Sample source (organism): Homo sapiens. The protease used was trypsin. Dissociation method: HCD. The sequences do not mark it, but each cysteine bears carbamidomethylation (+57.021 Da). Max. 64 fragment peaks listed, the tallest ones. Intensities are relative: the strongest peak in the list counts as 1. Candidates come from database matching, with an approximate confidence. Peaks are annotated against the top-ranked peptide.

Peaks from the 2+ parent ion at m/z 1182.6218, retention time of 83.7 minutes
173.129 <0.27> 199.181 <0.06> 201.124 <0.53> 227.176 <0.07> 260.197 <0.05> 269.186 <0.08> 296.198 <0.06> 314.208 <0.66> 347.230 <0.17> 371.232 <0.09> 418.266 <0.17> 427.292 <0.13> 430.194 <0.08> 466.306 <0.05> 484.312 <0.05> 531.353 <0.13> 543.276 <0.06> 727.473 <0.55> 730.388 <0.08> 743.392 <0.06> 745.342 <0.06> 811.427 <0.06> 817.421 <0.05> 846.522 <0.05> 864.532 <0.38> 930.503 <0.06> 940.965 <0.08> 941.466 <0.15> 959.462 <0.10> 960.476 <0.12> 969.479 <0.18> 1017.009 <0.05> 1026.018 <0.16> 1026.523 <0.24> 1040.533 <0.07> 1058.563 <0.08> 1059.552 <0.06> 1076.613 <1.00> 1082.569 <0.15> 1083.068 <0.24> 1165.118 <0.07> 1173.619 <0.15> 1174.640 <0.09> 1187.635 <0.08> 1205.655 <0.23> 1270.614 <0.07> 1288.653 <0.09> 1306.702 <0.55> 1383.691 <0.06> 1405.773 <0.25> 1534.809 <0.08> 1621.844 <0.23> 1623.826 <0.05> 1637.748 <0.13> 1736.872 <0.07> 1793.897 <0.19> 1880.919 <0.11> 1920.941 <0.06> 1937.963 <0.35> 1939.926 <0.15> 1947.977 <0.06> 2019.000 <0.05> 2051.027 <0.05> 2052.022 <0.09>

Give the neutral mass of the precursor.
Taking the proton mass 1.00728 off the m/z and then multiplying by 2 gives 2363.229 Da.

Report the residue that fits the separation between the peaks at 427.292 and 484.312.
Observed difference: 57.020. Matching residue: glycine (G). Residue mass: 57.021.

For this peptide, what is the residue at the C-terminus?
Lysine, K.

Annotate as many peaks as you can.
y2 = 260.197; y3 = 347.230; y4 = 418.266; y5 = 531.353; y7 = 727.473; y8 = 864.532; y10 = 1076.613; y11 = 1205.655; y12 = 1306.702; y13 = 1405.773; y14 = 1534.809; y15 = 1621.844; y15^2 = 811.427; y16 = 1736.872; y17 = 1793.897; y18 = 1880.919; y18^2 = 940.965; y19 = 1937.963; y19^2 = 969.479; y20 = 2051.027; y20^2 = 1026.018; y21^2 = 1082.569; b2 = 201.124; b3 = 314.208; b4 = 427.292; b5 = 484.312; b8 = 743.392; b10 = 959.462; y8-H2O = 846.522; y11-H2O = 1187.635; y19-H2O^2 = 960.476; y20-H2O^2 = 1017.009; b3-H2O = 296.198; b5-H2O = 466.306; b10-H2O = 941.466; b11-H2O = 1040.533; b13-H2O = 1270.614; a2 = 173.129; precursor-H2O^2 = 1173.619; int IL-CO = 199.181; int IL = 227.176; int LLGS = 371.232; y20^2 13C = 1026.523; y21^2 13C = 1083.068; y20 13C = 2052.022

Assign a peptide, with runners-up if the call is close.
SILLGSGDSEVTEPDHPVLASIK 99%

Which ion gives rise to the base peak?
The ion y10 accounts for m/z 1076.613: the last 10 residues (PDHPVLASIK), charge 1+.

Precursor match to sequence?
Theory gives m/z 1182.6183; the error is then +3.0 ppm.

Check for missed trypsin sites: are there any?
Missed cleavages: none.

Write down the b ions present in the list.
b2, b3, b4, b5, b8 and b10.